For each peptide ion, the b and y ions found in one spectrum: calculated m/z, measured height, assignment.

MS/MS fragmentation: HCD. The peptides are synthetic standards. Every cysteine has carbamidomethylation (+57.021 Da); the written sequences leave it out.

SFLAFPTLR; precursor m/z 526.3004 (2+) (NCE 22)
175.1190 17 y1
235.1077 999 b2
243.6554 7 y4^2+
288.2030 5 y2
317.1896 110 y5^2+
348.1918 703 b3
352.7081 3 y6^2+
389.2507 19 y3
409.2502 332 y7^2+
419.2289 414 b4
482.7844 39 y8^2+
486.3035 949 y4
566.2973 141 b5
633.3719 877 y5
663.3501 6 b6
704.4090 968 y6
764.3978 1 b7
817.4930 670 y7
877.4818 3 b8

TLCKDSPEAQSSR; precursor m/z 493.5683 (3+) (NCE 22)
175.0951 1 y3^2+
175.1190 5 y1
215.1390 199 b2
239.1244 23 y4^2+
262.1510 16 y2
274.6430 49 y5^2+
309.6494 2 b5^2+
339.1643 2 y6^2+
349.1830 114 y3
353.1654 11 b6^2+
375.1697 10 b3
387.6907 122 y7^2+
401.6918 23 b7^2+
431.2067 9 y8^2+
466.2131 104 b8^2+
477.2416 139 y4
488.7202 3 y9^2+
501.7317 73 b9^2+
503.2646 2 b4
548.2787 162 y5
552.7676 45 y10^2+
565.7610 35 b10^2+
609.2770 6 b11^2+
618.2916 9 b5
632.7830 999 y11^2+
677.3213 39 y6
689.3250 52 y12^2+
705.3236 57 b6
774.3741 16 y7
802.3763 1 b7
861.4061 7 y8
931.4189 30 b8
976.4330 9 y9
1002.4561 15 b9

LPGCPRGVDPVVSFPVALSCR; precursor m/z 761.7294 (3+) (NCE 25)
175.1190 10 y1
211.1441 23 b2
268.1656 22 b3
335.1496 12 y2
401.7156 515 y7^2+
422.1816 58 y3
428.1962 21 b4
475.2498 125 y8^2+
476.7371 208 b9^2+
518.7659 76 y9^2+
525.2635 73 b10^2+
535.2657 67 y4
568.3000 110 y10^2+
574.7977 306 b11^2+
606.3028 135 y5
624.3319 214 b12^2+
666.3607 31 y12^2+
667.8479 193 b13^2+
705.3712 89 y6
741.3821 82 b14^2+
789.9085 13 b15^2+
802.4240 999 y7
837.4399 10 b8
874.9612 10 b17^2+
928.4960 13 y17^2+
949.4924 85 y8
952.4669 92 b9
1008.5113 4 y18^2+
1036.5244 196 y9
1037.0221 24 y19^2+
1049.5197 6 b10
1085.5485 14 y20^2+
1135.5929 88 y10
1148.5881 62 b11
1234.6613 5 y11
1247.6565 34 b12
1331.7140 43 y12
1334.6885 31 b13
1481.7570 67 b14

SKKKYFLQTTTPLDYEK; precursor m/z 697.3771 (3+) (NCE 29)
147.1128 561 y1
216.1343 185 b2
382.6949 147 y6^2+
439.2187 169 y3
448.2737 239 b7^2+
512.3029 233 b8^2+
554.2457 113 y4
562.8268 194 b9^2+
613.3506 125 b10^2+
663.8745 178 b11^2+
764.3825 999 y6
865.4302 493 y7
966.4778 286 y8
1023.5986 94 b8
1067.5255 342 y9

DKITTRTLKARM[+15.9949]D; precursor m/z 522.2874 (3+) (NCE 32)
134.0448 17 y1
244.1292 269 b2
281.0802 5 y2
318.6603 7 y5^2+
357.2133 142 b3
358.2085 30 b6^2+
375.2024 4 y6^2+
408.7323 9 b7^2+
425.7262 4 y7^2+
437.1813 4 y3
458.2609 12 b4
465.2744 15 b8^2+
503.7768 11 y8^2+
508.2184 31 y4
529.3218 10 b9^2+
554.3006 85 y9^2+
604.8244 846 y10^2+
636.3134 36 y5
661.3665 999 y11^2+
716.4086 4 b12^2+
725.4139 8 y12^2+
749.3975 8 y6
816.4574 4 b7
850.4451 7 y7
929.5414 3 b8

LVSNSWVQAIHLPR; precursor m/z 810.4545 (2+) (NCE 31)
175.1190 362 y1
213.1598 296 b2
272.1717 999 y2
300.1918 88 b3
385.2558 379 y3
501.2667 80 b5
522.3147 727 y4
635.3987 420 y5
704.3782 358 y12^2+
706.4359 435 y6
834.4944 991 y7
933.5629 934 y8
1119.6422 340 y9
1206.6742 246 y10
1407.7491 261 y12

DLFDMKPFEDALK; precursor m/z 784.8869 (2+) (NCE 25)
147.1128 495 y1
229.1183 309 b2
260.1969 79 y2
331.2340 165 y3
376.1867 83 b3
446.2609 93 y4
474.2635 35 y8^2+
491.2137 329 b4
539.7837 114 y9^2+
597.2972 176 y10^2+
619.7736 60 b10^2+
622.2542 198 b5
670.8314 485 y11^2+
722.3719 23 y6
727.3734 302 y12^2+
750.3491 27 b6
819.4247 999 y7
947.5197 259 y8
1078.5602 208 y9
1123.5128 44 b9
1193.5870 228 y10
1238.5398 153 b10
1309.5769 168 b11
1340.6555 98 y11
1422.6610 172 b12

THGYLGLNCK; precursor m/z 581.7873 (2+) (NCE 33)
147.1128 489 y1
239.1139 999 b2
296.1353 195 b3
307.1435 308 y2
421.1864 243 y3
459.1987 134 b4
531.2635 567 y9^2+
534.2704 120 y4
572.2827 172 b5
591.2919 273 y5
629.3042 138 b6
704.3760 242 y6
742.3882 143 b7
867.4393 108 y7
924.4608 736 y8

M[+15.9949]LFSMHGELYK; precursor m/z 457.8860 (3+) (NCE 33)
147.1128 998 y1
261.1267 168 b2
310.1761 567 y2
373.6952 732 y6^2+
408.1952 54 b3
423.2602 232 y3
439.2155 226 y7^2+
482.7315 537 y8^2+
556.2657 448 y9^2+
609.3243 999 y5
626.2676 52 b5
746.3832 579 y6
877.4236 122 y7
949.3906 36 b8
964.4557 239 y8

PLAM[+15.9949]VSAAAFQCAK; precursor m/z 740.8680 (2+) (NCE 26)
147.1128 56 y1
211.1441 320 b2
218.1499 57 y2
282.1812 330 b3
378.1806 173 y3
429.2166 449 b4
506.2391 121 y4
528.2850 409 b5
600.2810 43 y11^2+
615.3171 97 b6
635.7996 99 y12^2+
653.3076 206 y5
686.3542 85 b7
692.3416 27 y13^2+
724.3447 287 y6
757.3913 97 b8
795.3818 344 y7
828.4284 115 b9
866.4189 319 y8
953.4509 999 y9
975.4968 63 b10
1052.5193 427 y10
1103.5554 45 b11
1199.5547 214 y11
1263.5861 10 b12
1270.5918 344 y12
1334.6232 18 b13
1383.6759 35 y13

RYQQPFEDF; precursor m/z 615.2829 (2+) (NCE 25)
166.0863 304 y1
281.1132 407 y2
288.6481 46 b4^2+
320.1717 19 b2
337.1745 94 b5^2+
410.1558 73 y3
410.7086 42 b6^2+
448.2303 138 b3
475.2299 31 b7^2+
532.7434 43 b8^2+
557.2242 13 y4
576.2889 999 b4
654.2770 409 y5
673.3416 22 b5
782.3356 29 y6
820.4100 315 b6
949.4526 630 b7
1064.4796 352 b8

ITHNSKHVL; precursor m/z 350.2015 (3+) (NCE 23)
132.1019 32 y1
215.1390 28 b2
231.1703 71 y2
368.2292 52 y3
409.7170 37 b7^2+
417.7327 330 y7^2+
459.2512 131 b8^2+
468.2565 999 y8^2+
583.3562 38 y5
681.3679 15 b6
697.3992 153 y6